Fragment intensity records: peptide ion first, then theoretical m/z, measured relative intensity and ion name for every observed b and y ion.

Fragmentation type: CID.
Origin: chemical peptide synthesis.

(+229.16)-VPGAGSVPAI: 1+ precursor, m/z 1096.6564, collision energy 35
329.239 5 b1
483.313 1 b3
554.350 5 b4
611.371 4 b5
698.403 34 b6
768.425 67 y9
797.472 100 b7
894.525 1 b8
965.562 12 b9

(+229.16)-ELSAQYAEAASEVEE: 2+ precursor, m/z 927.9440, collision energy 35
277.103 2 y2
359.213 7 b1
376.171 13 y3
472.297 7 b2
505.214 9 y4
559.329 4 b3
592.246 38 y5
630.366 11 b4
663.283 16 y6
734.320 36 y7
758.425 42 b5
863.363 40 y8
992.525 31 b7
1097.463 16 y10
1121.568 62 b8
1192.605 44 b9
1225.522 7 y11
1263.642 100 b10
1296.559 4 y12
1350.674 24 b11
1383.591 4 y13
1479.716 33 b12
1496.675 2 y14
1578.785 18 b13

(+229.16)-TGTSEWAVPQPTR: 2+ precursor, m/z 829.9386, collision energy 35
331.218 7 b1
373.219 9 y3
388.239 4 b2
489.287 9 b3
501.278 2 y4
576.319 8 b4
598.331 88 y5
697.399 20 y6
705.362 42 b5
768.436 23 y7
891.441 22 b6
954.516 46 y8
962.478 67 b7
1061.547 100 b8
1083.558 9 y9
1158.599 2 b9
1170.590 15 y10
1271.638 6 y11
1286.658 12 b10
1328.659 21 y12
1484.758 5 b12

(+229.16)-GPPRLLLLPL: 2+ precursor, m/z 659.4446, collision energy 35
229.155 23 y2
287.192 4 b1
342.239 2 y3
375.745 4 b5 2+
432.287 9 b6 2+
481.297 5 b3
488.829 38 b7 2+
545.371 100 b8 2+
593.897 15 b9 2+
637.398 2 b4
863.566 4 b6
934.645 2 y8
976.651 16 b7
1031.698 9 y9
1089.735 65 b8

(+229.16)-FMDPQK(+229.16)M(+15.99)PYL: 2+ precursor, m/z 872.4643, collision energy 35
377.239 4 b1
508.279 6 b2
603.341 11 b6 2+
618.828 3 y8 2+
623.306 100 b3
676.859 10 b7 2+
806.917 6 b9 2+
848.417 1 b5
1121.623 46 y7
1205.675 3 b6
1236.650 1 y8
1352.711 1 b7
1367.690 1 y9

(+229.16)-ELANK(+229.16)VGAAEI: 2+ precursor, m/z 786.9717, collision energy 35
359.213 13 b1
472.297 8 b2
507.821 21 b5 2+
543.334 15 b3
557.355 29 b6 2+
585.866 23 b7 2+
607.869 11 y10 2+
621.385 51 b8 2+
656.903 53 b9 2+
721.424 100 b10 2+
916.567 6 y7
1014.635 5 b5
1030.609 11 y8
1101.646 15 y9
1113.703 4 b6
1170.725 1 b7
1214.731 12 y10

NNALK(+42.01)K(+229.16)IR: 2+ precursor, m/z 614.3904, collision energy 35
175.119 7 y1
229.093 15 b2
288.203 8 y2
300.130 27 b3
408.287 4 y4 2+
413.214 7 b4
464.829 12 y5 2+
470.793 4 b6 2+
500.347 18 y6 2+
527.335 3 b7 2+
557.369 26 y7 2+
583.320 100 b5
645.461 12 y3
815.566 21 y4
928.651 12 y5
940.578 17 b6
999.688 20 y6
1053.662 40 b7